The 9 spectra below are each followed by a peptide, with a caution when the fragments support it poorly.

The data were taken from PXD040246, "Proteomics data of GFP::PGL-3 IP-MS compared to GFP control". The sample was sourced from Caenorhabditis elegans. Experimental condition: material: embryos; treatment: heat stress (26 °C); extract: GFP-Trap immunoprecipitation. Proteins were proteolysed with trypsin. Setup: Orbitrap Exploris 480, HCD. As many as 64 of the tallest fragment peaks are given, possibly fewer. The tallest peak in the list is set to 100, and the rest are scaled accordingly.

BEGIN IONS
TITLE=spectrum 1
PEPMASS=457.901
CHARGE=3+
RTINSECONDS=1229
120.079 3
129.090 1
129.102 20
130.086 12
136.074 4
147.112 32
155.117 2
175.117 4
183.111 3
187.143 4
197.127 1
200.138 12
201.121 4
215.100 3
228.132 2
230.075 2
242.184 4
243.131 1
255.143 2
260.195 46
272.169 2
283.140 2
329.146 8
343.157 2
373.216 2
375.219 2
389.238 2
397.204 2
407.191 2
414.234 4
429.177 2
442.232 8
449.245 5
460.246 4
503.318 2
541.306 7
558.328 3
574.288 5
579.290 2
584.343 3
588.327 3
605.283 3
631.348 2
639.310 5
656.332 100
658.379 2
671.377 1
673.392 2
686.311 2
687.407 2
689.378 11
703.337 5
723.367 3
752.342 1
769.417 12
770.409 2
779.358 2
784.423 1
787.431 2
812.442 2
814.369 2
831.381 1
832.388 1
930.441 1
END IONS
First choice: VDNIVQENSTPR (probable)
Species: Caenorhabditis elegans
Precursor neutral mass: 1370.681 Da
Order taken from the database: V1-D2
Labelled peaks:
175.12 y1
215.10 b2
255.14 y2-NH3
272.17 y2
329.15 b3
343.16 y6-H2O^2
373.22 y3
407.19 y7-H2O^2
414.23 a4
442.23 b4
460.25 y4
541.31 b5
574.29 y5
579.29 y10^2
686.31 y6-NH3
703.34 y6
814.37 y7-NH3
831.38 y7
930.44 y8

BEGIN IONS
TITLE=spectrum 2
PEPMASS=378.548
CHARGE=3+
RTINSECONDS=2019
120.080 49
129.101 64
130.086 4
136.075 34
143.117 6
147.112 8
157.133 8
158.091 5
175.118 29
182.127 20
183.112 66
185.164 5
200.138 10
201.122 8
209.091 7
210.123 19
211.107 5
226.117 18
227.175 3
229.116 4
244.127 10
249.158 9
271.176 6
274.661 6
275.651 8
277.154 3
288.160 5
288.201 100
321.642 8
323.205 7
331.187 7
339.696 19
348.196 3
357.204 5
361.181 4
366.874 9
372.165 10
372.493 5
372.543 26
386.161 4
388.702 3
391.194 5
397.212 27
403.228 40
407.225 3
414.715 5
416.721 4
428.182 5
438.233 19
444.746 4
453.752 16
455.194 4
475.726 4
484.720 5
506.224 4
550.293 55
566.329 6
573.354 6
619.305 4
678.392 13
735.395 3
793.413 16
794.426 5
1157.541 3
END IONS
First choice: QVLDKFDLR (secure)
Species: Caenorhabditis elegans
Precursor neutral mass: 1132.622 Da
Order taken from the database: Q1-V2
Labelled peaks:
120.08 F immonium
158.09 y1-NH3
175.12 y1
200.14 a2
201.12 internal-LD-CO
210.12 b2-H2O
211.11 b2-NH3
229.12 internal-LD
244.13 internal-DK
271.18 y2-NH3
275.65 y4^2
288.20 y2
323.21 b3-H2O
331.19 y5-NH3^2
339.70 y5^2
357.20 b6-H2O^2
372.54 precursor-H2O^3
388.70 y6-NH3^2
391.19 internal-DKF
397.21 y6^2
403.23 y3
414.72 b7-H2O^2
438.23 b4-H2O
444.75 y7-H2O^2
453.75 y7^2
506.22 internal-DKFD
550.29 y4
566.33 b5-H2O
678.39 y5
793.41 y6

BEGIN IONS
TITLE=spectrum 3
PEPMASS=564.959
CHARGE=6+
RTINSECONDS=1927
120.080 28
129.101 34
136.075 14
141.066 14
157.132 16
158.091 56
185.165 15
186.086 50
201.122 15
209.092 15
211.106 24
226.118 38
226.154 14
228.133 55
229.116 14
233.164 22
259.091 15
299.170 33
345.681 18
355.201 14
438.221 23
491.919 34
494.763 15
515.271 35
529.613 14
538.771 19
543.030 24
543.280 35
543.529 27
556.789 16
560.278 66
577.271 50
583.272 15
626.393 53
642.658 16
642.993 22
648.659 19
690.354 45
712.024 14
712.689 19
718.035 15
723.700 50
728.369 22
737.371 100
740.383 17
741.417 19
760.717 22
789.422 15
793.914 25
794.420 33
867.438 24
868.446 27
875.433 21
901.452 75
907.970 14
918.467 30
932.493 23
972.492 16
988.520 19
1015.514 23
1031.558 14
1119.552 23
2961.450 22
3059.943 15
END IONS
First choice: NALPDHVQIVEPQEEVLPKEPHSQHKEEK (probable)
Species: Caenorhabditis elegans
Precursor neutral mass: 3383.710 Da
Order taken from the database: N1-A2, P4-Q8, V10-E11, P12-Q13, E15-V16, P18-E20, P21-K29
Labelled peaks:
129.10 y1-H2O
158.09 a2
186.09 b2
299.17 b3
438.22 b8^2
491.92 y12^3
494.76 b9^2
529.61 y13^3
560.28 y9^2
577.27 internal-PDHVQ
583.27 internal-PQEEV
648.66 y16^3
690.35 internal-PDHVQI
723.70 y18^3
728.37 y12-H2O^2
737.37 y12^2
793.91 y13^2
794.42 y13^2 M+1
875.43 b8
907.97 y15^2
972.49 y16^2
988.52 b9
1119.55 y9

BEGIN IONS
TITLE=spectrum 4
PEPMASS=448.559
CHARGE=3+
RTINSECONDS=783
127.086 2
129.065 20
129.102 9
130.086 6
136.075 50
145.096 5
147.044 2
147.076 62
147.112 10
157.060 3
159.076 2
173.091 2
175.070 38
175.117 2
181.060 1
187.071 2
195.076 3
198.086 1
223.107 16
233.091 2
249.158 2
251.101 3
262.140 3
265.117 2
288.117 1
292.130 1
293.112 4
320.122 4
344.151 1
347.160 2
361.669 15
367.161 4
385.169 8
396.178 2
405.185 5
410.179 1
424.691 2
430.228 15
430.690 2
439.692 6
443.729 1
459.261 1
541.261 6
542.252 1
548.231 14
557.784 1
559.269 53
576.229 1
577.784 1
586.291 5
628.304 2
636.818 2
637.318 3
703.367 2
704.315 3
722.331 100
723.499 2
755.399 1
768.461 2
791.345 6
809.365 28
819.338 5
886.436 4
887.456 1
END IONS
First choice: ATGEVMKDHLDK (probable)
Species: Caenorhabditis elegans
Precursor neutral mass: 1342.655 Da
Order taken from the database: E4-V5, K7-L10
Labelled peaks:
129.10 y1-H2O
130.09 y1-NH3
145.10 a2
147.11 y1
173.09 b2
262.14 y2
443.73 y7^2
557.78 y9^2
577.78 y10-NH3^2
586.29 y10^2
628.30 y11-NH3^2
636.82 y11^2
755.40 y6
886.44 y7

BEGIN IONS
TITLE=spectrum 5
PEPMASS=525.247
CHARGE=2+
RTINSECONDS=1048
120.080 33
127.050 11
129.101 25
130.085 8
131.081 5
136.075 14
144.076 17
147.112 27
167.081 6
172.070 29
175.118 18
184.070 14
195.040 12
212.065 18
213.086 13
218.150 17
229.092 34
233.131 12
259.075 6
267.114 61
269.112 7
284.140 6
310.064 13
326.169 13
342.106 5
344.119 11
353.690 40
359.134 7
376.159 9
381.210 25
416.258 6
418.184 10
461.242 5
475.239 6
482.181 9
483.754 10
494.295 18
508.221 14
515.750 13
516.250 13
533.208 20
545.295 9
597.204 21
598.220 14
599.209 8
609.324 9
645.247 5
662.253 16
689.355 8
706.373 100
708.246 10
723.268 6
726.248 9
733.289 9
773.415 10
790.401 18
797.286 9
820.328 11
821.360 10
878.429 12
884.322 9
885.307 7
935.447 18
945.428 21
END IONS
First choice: NGGDPDIYAK (secure)
Species: Caenorhabditis elegans
Precursor neutral mass: 1048.479 Da
Order taken from the database: none
Labelled peaks:
129.10 y1-H2O
130.09 y1-NH3
136.08 Y immonium
144.08 a2
147.11 y1
172.07 b2
212.07 b3-NH3
213.09 internal-DP
218.15 y2
229.09 b3
326.17 internal-PDI
344.12 b4
353.69 y6^2
381.21 y3
494.30 y4
609.32 y5
689.36 y6-NH3
706.37 y6
878.43 y8
935.45 y9

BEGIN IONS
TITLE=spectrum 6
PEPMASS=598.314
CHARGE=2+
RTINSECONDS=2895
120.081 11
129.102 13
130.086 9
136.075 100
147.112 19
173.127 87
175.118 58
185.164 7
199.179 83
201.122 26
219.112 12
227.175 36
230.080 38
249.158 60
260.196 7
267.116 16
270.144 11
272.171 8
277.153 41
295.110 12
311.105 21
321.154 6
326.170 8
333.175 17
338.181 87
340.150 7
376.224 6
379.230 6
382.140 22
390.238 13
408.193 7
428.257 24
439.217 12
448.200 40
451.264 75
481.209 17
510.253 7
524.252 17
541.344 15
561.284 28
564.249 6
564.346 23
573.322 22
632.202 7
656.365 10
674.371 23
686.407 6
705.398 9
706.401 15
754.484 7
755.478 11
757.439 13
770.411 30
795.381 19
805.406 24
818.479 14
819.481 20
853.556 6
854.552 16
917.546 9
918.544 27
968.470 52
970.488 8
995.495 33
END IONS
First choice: SLSLTDDFLGK (probable)
Species: Caenorhabditis elegans
Precursor neutral mass: 1194.613 Da
Order taken from the database: S1-L2, S3-L4, T5-G10
Labelled peaks:
120.08 F immonium
129.10 y1-H2O
130.09 y1-NH3
147.11 y1
173.13 a2
201.12 b2
270.14 b3-H2O
795.38 y7
995.50 y9

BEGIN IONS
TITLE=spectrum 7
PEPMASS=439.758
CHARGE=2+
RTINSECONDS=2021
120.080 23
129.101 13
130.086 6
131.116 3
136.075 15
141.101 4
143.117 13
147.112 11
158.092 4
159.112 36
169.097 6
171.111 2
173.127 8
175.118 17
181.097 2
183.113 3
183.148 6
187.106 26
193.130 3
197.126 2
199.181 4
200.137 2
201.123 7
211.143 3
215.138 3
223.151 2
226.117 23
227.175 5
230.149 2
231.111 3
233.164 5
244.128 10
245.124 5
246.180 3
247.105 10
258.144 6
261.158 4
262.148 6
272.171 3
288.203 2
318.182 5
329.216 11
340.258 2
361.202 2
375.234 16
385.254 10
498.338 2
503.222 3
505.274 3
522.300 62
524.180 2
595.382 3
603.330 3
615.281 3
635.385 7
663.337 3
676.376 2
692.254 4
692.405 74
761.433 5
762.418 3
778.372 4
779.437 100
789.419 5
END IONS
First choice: VSGIFISR (secure)
Species: Caenorhabditis elegans
Precursor neutral mass: 877.501 Da
Order taken from the database: none
Labelled peaks:
120.08 F immonium
143.12 internal-GI-CO
158.09 y1-NH3
159.11 a2
169.10 b2-H2O
171.11 internal-GI
173.13 internal-IS-CO
175.12 y1
183.11 internal-IS-H2O
187.11 b2
201.12 internal-IS
226.12 b3-H2O
233.16 internal-IF-CO
244.13 b3
245.12 y2-NH3
258.14 internal-SGI
261.16 internal-IF
262.15 y2
318.18 internal-GIF
375.23 y3
505.27 y4-NH3
522.30 y4
635.39 y5
692.41 y6
761.43 y7-H2O
762.42 y7-NH3
779.44 y7

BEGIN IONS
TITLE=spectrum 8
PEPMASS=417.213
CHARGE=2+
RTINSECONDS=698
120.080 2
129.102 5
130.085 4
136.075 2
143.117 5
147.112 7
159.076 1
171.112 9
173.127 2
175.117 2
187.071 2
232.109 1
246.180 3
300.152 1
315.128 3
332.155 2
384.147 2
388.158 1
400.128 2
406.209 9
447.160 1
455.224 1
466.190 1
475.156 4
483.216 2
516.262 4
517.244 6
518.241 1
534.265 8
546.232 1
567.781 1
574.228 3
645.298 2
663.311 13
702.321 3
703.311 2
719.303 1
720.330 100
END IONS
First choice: LGEQC[+57.0215]VK (uncertain) or IGEQC[+57.0215]VK (uncertain)
I/L variants: identical fragment masses.
Precursor neutral mass: 832.411 Da
Labelled peaks for the leading candidate:
129.10 y1-H2O
130.09 y1-NH3
143.12 a2
147.11 y1
159.08 internal-GE-CO
171.11 b2
187.07 internal-GE
246.18 y2
300.15 b3
315.13 internal-GEQ
332.16 y5^2
406.21 y3
475.16 internal-GEQC[+57.0215]
517.24 y4-NH3
534.27 y4
645.30 y5-H2O
663.31 y5
702.32 y6-H2O
703.31 y6-NH3
720.33 y6

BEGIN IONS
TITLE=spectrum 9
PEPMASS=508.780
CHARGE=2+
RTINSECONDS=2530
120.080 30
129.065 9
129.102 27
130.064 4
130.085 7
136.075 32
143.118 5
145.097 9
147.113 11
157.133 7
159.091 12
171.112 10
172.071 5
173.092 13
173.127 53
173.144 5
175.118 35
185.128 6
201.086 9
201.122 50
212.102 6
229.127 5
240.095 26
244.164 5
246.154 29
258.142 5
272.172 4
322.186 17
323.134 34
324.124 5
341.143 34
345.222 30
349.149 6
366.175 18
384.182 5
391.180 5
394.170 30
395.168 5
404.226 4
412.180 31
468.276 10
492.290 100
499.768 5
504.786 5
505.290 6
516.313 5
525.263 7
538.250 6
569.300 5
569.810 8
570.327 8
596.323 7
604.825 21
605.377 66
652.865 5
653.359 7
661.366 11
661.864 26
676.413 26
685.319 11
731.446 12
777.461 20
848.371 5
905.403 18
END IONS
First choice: [-17.0265]-QQTALFVAR (secure)
Species: Caenorhabditis elegans
Precursor neutral mass: 1015.545 Da
Order taken from the database: Q1-Q2
Labelled peaks:
120.08 F immonium
143.12 internal-VA-CO
145.10 internal-TA-CO
157.13 internal-AL-CO
171.11 internal-VA
173.09 internal-TA
175.12 y1
185.13 internal-AL
212.10 a2
229.13 y2-NH3
240.10 b2
246.15 y2
323.13 b3-H2O
341.14 b3
345.22 y3
394.17 b4-H2O
412.18 b4
492.29 y4
499.77 precursor-H2O^2
525.26 b5
605.38 y5
676.41 y6
777.46 y7